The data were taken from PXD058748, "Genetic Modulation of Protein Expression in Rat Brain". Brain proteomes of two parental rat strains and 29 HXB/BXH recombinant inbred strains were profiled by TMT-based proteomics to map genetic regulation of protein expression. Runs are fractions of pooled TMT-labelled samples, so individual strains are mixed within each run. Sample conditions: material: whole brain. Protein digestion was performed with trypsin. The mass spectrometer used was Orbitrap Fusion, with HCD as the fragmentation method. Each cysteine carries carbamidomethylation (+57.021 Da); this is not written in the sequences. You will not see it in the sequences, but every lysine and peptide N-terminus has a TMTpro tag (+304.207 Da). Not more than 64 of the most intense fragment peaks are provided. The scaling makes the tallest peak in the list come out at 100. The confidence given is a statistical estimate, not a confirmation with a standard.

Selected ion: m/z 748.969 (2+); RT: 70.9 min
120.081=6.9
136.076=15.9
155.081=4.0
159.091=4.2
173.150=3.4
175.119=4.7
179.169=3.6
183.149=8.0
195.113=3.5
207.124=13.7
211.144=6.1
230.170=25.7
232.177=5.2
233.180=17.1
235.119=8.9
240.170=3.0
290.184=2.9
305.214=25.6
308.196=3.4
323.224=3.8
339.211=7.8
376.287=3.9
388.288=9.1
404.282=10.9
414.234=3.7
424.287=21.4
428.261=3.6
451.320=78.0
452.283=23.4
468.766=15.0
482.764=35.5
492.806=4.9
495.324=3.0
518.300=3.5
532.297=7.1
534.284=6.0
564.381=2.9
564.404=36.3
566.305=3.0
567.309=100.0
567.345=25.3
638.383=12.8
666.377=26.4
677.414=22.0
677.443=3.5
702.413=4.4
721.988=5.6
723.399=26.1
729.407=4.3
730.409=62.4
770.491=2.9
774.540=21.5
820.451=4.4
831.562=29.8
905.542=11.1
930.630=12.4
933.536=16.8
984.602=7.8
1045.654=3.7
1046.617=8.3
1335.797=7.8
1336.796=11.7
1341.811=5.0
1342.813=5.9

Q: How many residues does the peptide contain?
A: Residues: 8.

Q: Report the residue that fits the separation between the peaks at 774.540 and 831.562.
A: The residue mass of glycine (G) is 57.021, which matches the gap of 57.022.

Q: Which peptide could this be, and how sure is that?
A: FDVGPILK
Certainty: firm, 99%

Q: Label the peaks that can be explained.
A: {"b2": 567.309, "y1": 451.320, "y2": 564.404, "y5": 831.562, "b3": 666.377, "b4": 723.399, "whole tag": 305.214, "b1": 452.283, "y4": 774.540, "a1": 424.287, "b6": 933.536, "a3": 638.383, "y6": 930.630, "a6": 905.542, "b7": 1046.617, "internal PI-CO": 183.149, "imm F": 120.081, "internal PI": 211.144, "b5": 820.451, "internal GP": 155.081, "y7": 1045.654}

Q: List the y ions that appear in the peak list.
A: y1, y2, y4, y5, y6 and y7.

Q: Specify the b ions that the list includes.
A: b1, b2, b3, b4, b5, b6 and b7.